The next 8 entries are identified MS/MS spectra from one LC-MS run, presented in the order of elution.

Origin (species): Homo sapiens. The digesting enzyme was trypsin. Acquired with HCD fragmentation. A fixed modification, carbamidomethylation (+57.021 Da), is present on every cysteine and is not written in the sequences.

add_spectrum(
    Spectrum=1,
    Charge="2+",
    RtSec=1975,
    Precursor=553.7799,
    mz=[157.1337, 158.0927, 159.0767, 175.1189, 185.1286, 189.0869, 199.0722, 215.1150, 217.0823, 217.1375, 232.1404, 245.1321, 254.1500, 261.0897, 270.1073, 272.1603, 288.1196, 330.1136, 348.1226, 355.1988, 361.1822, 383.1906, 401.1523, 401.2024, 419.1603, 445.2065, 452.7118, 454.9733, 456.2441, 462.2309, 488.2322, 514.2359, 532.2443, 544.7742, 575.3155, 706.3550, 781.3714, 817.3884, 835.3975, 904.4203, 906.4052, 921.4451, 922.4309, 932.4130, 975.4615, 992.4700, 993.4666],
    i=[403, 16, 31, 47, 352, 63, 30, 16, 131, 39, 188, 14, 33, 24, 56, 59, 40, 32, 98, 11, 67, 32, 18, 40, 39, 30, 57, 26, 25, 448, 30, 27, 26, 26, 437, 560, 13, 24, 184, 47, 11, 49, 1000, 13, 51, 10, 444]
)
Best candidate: IASQ[Deamidated]MITEGR
Est. probability: 99%
Alternative assignments: none
Peak identities: a2 at 157.1337, y1-NH3 at 158.0927, internal AS at 159.0767, y1 at 175.1189, b2 at 185.1286, internal SQ[Deamidated]-CO at 189.0869, internal SQ[Deamidated]-H2O at 199.0722, y2-NH3 at 215.1150, internal SQ[Deamidated] at 217.0823, internal MI-CO at 217.1375, y2 at 232.1404, internal MI at 245.1321, b3-H2O at 254.1500, internal Q[Deamidated]M at 261.0897, internal ASQ[Deamidated]-H2O at 270.1073, b3 at 272.1603, internal ASQ[Deamidated] at 288.1196, internal SQ[Deamidated]M-H2O at 330.1136, internal SQ[Deamidated]M at 348.1226, y3 at 361.1822, b4-H2O at 383.1906, b4 at 401.2024, internal ASQ[Deamidated]M at 419.1603, y4-NH3 at 445.2065, y8-H2O 2+ at 452.7118, y4 at 462.2309, y9-H2O 2+ at 488.2322, b5-H2O at 514.2359, b5 at 532.2443, precursor-H2O 2+ at 544.7742, y5 at 575.3155, y6 at 706.3550, y7-H2O at 817.3884, y7 at 835.3975, y8-H2O at 904.4203, y8 at 922.4309, y9-H2O at 975.4615, y9 at 993.4666

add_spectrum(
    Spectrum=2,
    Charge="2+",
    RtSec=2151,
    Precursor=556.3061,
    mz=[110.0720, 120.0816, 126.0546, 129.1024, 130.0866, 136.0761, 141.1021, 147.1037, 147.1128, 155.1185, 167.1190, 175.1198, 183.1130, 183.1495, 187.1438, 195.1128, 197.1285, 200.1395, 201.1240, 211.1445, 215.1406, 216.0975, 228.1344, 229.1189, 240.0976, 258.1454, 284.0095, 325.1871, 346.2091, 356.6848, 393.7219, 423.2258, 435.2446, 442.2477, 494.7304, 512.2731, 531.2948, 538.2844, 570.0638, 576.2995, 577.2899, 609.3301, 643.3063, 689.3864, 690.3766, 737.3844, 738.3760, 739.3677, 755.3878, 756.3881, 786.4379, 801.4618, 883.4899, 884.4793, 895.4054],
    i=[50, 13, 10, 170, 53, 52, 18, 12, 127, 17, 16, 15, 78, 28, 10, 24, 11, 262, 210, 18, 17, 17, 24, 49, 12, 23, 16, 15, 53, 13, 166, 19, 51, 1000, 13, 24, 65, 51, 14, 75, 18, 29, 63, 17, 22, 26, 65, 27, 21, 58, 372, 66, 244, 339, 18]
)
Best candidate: N[Deamidated]LPPLTEAQK
Est. probability: 98%
Alternative assignments: none
Peak identities: y1-H2O at 129.1024, y1-NH3 at 130.0866, y1 at 147.1128, internal PP-CO at 167.1190, internal LP-CO at 183.1495, internal LT-CO at 187.1438, internal PP at 195.1128, internal LT-H2O at 197.1285, a2 at 201.1240, internal LP at 211.1445, internal LT at 215.1406, b2 at 229.1189, y2-NH3 at 258.1454, y3 at 346.2091, y7 2+ at 393.7219, b4 at 423.2258, y8 2+ at 442.2477, internal PLTEA at 512.2731, internal PPLTE at 538.2844, y5 at 576.2995, y6 at 689.3864, y7 at 786.4379, y8 at 883.4899

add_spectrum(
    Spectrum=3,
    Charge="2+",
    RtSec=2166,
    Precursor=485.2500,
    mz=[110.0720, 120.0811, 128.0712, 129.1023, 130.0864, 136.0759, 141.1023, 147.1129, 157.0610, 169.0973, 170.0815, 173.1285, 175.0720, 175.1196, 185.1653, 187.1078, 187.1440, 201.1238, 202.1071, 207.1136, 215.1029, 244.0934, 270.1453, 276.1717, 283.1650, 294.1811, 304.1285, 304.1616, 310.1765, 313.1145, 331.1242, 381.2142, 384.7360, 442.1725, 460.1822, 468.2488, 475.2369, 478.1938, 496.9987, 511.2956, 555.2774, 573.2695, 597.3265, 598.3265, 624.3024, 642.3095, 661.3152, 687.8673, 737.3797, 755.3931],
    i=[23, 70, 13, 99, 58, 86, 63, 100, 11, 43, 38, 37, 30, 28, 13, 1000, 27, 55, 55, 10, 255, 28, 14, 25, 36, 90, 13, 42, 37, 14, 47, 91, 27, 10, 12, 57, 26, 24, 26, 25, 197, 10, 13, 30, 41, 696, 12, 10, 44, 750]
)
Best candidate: N[Deamidated]VISSSSFK
Est. probability: 99%
Alternative assignments: none
Peak identities: imm F at 120.0811, y1-H2O at 129.1023, y1-NH3 at 130.0864, y1 at 147.1129, internal SS-H2O at 157.0610, internal IS-CO at 173.1285, internal SS at 175.0720, a2 at 187.1078, internal IS at 201.1238, b2 at 215.1029, y2-H2O at 276.1717, y2 at 294.1811, b3-H2O at 310.1765, y3 at 381.2142, y4 at 468.2488, y5 at 555.2774, y6-H2O at 624.3024, y6 at 642.3095, y7-H2O at 737.3797, y7 at 755.3931

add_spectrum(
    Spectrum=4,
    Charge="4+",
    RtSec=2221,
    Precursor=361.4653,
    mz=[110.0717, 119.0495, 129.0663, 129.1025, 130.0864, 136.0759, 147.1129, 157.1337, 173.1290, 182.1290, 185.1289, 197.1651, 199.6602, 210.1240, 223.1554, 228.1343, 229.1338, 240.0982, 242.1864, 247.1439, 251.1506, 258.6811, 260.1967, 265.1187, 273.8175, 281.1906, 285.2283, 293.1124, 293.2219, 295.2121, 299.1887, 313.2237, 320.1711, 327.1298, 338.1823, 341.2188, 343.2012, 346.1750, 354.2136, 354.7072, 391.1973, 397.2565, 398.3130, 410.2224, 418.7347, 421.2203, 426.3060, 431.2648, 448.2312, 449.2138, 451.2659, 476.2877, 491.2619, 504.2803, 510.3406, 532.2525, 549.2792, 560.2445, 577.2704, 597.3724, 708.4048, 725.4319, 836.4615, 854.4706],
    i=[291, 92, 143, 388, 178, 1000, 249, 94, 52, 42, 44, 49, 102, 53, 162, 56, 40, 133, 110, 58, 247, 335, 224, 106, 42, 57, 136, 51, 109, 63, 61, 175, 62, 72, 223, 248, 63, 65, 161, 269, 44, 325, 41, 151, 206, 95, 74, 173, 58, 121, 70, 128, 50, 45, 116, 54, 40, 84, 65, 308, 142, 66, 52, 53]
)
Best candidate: LKALYEQSLHIK
Est. probability: 99%
Alternative assignments: none
Peak identities: imm H at 110.0717, y1-H2O at 129.1025, y1-NH3 at 130.0864, imm Y at 136.0759, y1 at 147.1129, internal AL-CO at 157.1337, internal AL at 185.1289, internal LH-CO at 223.1554, b2 at 242.1864, internal LH at 251.1506, y2 at 260.1967, internal YE-CO at 265.1187, a3 at 285.2283, internal YE at 293.1124, b3-H2O at 295.2121, y5 2+ at 299.1887, b3 at 313.2237, internal SLH-H2O at 320.1711, internal SLH at 338.1823, y6-H2O 2+ at 354.2136, y6-NH3 2+ at 354.7072, y3 at 397.2565, a4 at 398.3130, y7-H2O 2+ at 418.7347, b4 at 426.3060, internal SLHI at 451.2659, internal KALY at 476.2877, y4 at 510.3406, y5 at 597.3724, y6-NH3 at 708.4048, y6 at 725.4319, y7-H2O at 836.4615, y7 at 854.4706

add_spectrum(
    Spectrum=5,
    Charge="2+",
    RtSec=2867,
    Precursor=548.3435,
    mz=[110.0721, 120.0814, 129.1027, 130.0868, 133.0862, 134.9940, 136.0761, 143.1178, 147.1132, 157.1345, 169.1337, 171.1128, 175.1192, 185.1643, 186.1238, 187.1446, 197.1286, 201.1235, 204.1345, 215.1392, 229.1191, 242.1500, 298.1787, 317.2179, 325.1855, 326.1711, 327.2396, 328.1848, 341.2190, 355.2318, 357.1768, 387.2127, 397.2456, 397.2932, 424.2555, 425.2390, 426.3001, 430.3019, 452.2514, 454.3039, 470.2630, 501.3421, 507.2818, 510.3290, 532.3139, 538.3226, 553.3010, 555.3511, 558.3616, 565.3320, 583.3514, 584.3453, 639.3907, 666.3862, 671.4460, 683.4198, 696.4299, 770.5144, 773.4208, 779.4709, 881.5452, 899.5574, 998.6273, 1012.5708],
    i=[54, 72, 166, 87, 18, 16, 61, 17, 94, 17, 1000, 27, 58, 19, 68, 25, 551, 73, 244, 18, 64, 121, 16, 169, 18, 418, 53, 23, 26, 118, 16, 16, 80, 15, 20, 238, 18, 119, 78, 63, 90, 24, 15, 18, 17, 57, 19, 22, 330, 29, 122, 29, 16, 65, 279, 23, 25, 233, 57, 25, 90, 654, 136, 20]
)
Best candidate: PVQ[Deamidated]VIGALIGK
Est. probability: 99%
Alternative assignments: none
Peak identities: y1-H2O at 129.1027, y1-NH3 at 130.0868, internal IG-CO at 143.1178, y1 at 147.1132, a2 at 169.1337, internal IG at 171.1128, y2-H2O at 186.1238, b2 at 197.1286, internal VQ[Deamidated]-CO at 201.1235, y2 at 204.1345, internal VQ[Deamidated] at 229.1191, internal IGA at 242.1500, a3 at 298.1787, y3 at 317.2179, b3 at 326.1711, internal VQ[Deamidated]V at 328.1848, internal VIGA at 341.2190, internal IGAL at 355.2318, a4 at 397.2456, b4 at 425.2390, y4 at 430.3019, y5 at 501.3421, a5 at 510.3290, b5 at 538.3226, y6 at 558.3616, b7 at 666.3862, y7 at 671.4460, y8 at 770.5144, b8 at 779.4709, y9 at 899.5574, y10 at 998.6273

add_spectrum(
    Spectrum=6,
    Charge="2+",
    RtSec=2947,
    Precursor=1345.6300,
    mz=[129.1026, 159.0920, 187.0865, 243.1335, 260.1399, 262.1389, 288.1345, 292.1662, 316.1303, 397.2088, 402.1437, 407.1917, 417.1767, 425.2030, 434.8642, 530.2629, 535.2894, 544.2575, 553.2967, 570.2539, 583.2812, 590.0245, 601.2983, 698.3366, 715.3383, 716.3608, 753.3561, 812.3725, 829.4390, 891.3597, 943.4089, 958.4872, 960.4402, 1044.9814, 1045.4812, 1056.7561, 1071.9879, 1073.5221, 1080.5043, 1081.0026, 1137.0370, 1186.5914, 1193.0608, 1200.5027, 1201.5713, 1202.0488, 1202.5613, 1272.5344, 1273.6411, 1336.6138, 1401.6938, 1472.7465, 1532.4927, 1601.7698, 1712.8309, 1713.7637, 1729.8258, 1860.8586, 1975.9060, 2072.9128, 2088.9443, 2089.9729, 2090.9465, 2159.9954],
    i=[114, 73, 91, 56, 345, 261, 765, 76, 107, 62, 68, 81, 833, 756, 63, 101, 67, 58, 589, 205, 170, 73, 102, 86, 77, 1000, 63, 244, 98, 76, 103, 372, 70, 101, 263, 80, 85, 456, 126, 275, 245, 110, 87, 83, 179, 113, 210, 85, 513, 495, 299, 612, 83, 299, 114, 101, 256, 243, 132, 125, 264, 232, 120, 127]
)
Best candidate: TWELANNMQEAQSIDEIYKYDK isolated at M+1
Est. probability: 90%
Alternative assignments: none
Peak identities: y1-H2O at 129.1026, imm W at 159.0920, internal EL at 243.1335, a2 at 260.1399, y2 at 262.1389, b2 at 288.1345, internal YK at 292.1662, internal WE at 316.1303, y3-H2O at 407.1917, b3 at 417.1767, y3 at 425.2030, b4 at 530.2629, y4-H2O at 535.2894, y4 at 553.2967, internal YKYD at 570.2539, b5-H2O at 583.2812, b5 at 601.2983, b6 at 715.3383, y5 at 716.3608, b7-NH3 at 812.3725, y6 at 829.4390, b8-NH3 at 943.4089, y7 at 958.4872, b8 at 960.4402, y17 2+ at 1044.9814, y17 2+ isotope at 1045.4812, y18-NH3 2+ at 1071.9879, y8 at 1073.5221, y18 2+ at 1080.5043, y18 2+ isotope at 1081.0026, y19 2+ at 1137.0370, y9 at 1186.5914, y20-NH3 2+ at 1193.0608, b10-NH3 at 1200.5027, y20 2+ at 1201.5713, y10 at 1273.6411, precursor-NH3 2+ at 1336.6138, y11 at 1401.6938, y12 at 1472.7465, y13 at 1601.7698, y14-NH3 at 1712.8309, b15-H2O at 1713.7637, y14 at 1729.8258, y15 at 1860.8586, y17 at 2088.9443, y18 at 2159.9954

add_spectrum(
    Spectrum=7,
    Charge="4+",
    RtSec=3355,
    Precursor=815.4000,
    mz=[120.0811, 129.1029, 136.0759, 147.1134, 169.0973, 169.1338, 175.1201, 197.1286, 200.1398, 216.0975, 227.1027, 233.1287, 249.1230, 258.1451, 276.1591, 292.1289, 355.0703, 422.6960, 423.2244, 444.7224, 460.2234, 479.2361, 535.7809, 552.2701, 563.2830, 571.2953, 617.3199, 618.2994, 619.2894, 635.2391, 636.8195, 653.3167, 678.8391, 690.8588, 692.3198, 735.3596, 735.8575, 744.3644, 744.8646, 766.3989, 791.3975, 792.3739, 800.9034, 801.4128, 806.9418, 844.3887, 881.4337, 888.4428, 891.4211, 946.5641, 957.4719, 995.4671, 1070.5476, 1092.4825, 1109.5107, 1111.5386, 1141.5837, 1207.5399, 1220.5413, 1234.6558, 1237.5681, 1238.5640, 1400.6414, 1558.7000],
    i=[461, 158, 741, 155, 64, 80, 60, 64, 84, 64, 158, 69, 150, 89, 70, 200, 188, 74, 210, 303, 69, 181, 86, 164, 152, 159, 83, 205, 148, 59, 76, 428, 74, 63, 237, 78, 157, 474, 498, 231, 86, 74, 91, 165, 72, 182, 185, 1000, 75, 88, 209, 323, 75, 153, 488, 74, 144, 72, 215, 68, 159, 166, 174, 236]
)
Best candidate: PYKNDPEILAMTNLVSAYQNNDITEFEK isolated at M+1
Est. probability: 90%
Alternative assignments: none
Peak identities: imm F at 120.0811, y1-H2O at 129.1029, imm Y at 136.0759, y1 at 147.1134, internal TN at 216.0975, internal PE at 227.1027, a2 at 233.1287, y2-H2O at 258.1451, y2 at 276.1591, internal YQ at 292.1289, b7 2+ at 422.6960, y3 at 423.2244, internal MTNL at 460.2234, b8 2+ at 479.2361, b9 2+ at 535.7809, y4 at 552.2701, b10 2+ at 571.2953, b5 at 618.2994, y10 2+ at 619.2894, b11 2+ at 636.8195, y5 at 653.3167, b12-NH3 2+ at 678.8391, y11-NH3 2+ at 692.3198, b13-H2O 2+ at 735.3596, b13-NH3 2+ at 735.8575, b13 2+ at 744.3644, b13 2+ isotope at 744.8646, y6 at 766.3989, b14 2+ at 800.9034, b7 at 844.3887, y7 at 881.4337, b8 at 957.4719, y8 at 995.4671, b9 at 1070.5476, y9-NH3 at 1092.4825, y9 at 1109.5107, b10 at 1141.5837, y10-NH3 at 1220.5413, y10 at 1237.5681, y10 isotope at 1238.5640, y11 at 1400.6414, y13 at 1558.7000

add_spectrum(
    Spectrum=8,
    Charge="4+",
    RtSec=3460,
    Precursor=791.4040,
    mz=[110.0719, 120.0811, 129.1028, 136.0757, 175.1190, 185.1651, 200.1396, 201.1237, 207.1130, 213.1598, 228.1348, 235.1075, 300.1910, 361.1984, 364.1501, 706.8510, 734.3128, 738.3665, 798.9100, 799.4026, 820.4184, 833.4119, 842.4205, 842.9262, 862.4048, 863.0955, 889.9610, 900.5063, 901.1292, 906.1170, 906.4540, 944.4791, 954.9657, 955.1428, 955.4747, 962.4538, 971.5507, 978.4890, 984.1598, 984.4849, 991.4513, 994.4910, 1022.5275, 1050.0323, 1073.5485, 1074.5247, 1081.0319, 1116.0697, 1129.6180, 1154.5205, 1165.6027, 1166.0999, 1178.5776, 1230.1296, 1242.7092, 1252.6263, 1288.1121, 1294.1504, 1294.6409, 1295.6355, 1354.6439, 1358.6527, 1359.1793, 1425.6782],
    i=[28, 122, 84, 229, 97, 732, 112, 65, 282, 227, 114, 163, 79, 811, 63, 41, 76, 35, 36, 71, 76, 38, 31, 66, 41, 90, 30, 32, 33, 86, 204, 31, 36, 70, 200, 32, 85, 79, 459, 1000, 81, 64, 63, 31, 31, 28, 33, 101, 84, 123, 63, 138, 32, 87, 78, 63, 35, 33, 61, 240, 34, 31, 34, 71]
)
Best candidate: VISFEEQVASIRQHLASIYEKEEDWR
Est. probability: 99%
Alternative assignments: none
Peak identities: imm H at 110.0719, imm F at 120.0811, imm Y at 136.0757, y1 at 175.1190, a2 at 185.1651, internal QV-CO at 200.1396, internal IS at 201.1237, internal SF-CO at 207.1130, b2 at 213.1598, internal QV at 228.1348, internal SF at 235.1075, b3 at 300.1910, y2 at 361.1984, internal SFE at 364.1501, y5 at 734.3128, y24 4+ at 738.3665, b7 at 833.4119, y6 at 862.4048, y21 3+ at 863.0955, y22 3+ at 906.1170, y22 3+ isotope at 906.4540, y23 3+ at 955.1428, y23 3+ isotope at 955.4747, y24 3+ at 984.1598, y7 at 991.4513, y18 2+ at 1116.0697, y8 at 1154.5205, y19 2+ at 1165.6027, y19 2+ isotope at 1166.0999, y21 2+ at 1294.1504, y21 2+ isotope at 1294.6409, y10 at 1354.6439, y22 2+ at 1358.6527, y11 at 1425.6782